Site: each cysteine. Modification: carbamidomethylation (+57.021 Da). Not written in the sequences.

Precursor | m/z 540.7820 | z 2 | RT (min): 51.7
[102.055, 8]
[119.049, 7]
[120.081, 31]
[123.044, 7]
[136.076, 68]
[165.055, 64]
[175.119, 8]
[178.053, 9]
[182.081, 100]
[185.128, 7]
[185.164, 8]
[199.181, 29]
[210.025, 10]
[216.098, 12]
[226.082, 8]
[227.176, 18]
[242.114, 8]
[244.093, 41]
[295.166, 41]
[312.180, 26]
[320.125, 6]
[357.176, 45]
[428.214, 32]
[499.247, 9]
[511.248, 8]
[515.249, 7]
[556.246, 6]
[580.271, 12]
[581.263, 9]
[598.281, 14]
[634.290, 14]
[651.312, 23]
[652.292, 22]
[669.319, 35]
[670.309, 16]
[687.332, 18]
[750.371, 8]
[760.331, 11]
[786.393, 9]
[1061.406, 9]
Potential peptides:
1. NELASTAVIY - 99%
PTMs: none
Calculated mass: 1079.5499 Da
Mass error: -0.4 ppm
Backbone bonds with an ion: 7 of 9
Order taken from the database: N1-E2, T6-A7
Fragment assignments: y1 182.08, Y immonium 136.08, b3 357.18, b2 244.09, y2 295.17, b7-H2O 669.32, b4 428.21, b7 687.33, b7-NH3 670.31, b6-H2O 598.28, a2 216.10, b8 786.39, E immonium 102.06, b2-H2O 226.08, internal-LA 185.13, b5 515.25

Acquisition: Digestion was done with trypsin. Spectra were recorded on Q Exactive using HCD fragmentation.